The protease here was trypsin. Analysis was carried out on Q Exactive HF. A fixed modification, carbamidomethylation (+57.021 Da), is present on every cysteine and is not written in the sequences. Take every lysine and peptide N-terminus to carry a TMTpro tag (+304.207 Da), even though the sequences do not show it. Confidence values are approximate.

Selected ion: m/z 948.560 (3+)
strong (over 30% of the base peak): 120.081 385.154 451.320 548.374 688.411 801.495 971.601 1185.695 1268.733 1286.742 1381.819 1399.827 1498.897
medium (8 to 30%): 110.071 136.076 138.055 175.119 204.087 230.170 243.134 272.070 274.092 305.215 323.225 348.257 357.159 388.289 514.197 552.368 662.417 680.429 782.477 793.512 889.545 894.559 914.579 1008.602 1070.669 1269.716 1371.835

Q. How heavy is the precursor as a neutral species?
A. The expression (m/z − 1.00728) × 3 evaluates to 2842.658 Da.

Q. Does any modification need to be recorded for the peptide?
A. No, there is none to report.

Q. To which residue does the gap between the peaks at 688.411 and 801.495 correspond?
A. For a gap of 113.084, the match is leucine or isoleucine (L/I), with residue mass 113.084.

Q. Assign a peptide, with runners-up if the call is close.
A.
#1 VFHLLGVDTLVVTNAAGGLNPK (prob. 0.99)

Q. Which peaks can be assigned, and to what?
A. 110.071 is H immonium, 120.081 is F immonium, 305.215 is cleaved tag, 451.320 is y1, 548.374 is y2, 662.417 is y3, 688.411 is b3, 801.495 is b4, 889.545 is y6, 914.579 is b5, 971.601 is b6, 1070.669 is b7, 1185.695 is b8, 1268.733 is b9-18, 1286.742 is b9, 1371.835 is a10, 1381.819 is b10-18, 1399.827 is b10, 1498.897 is b11

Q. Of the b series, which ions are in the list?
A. b3, b4, b5, b6, b7, b8, b9, b10 and b11.

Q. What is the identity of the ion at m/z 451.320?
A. The peak at m/z 451.320 belongs to y1, i.e. the last residue (K), charge 1+.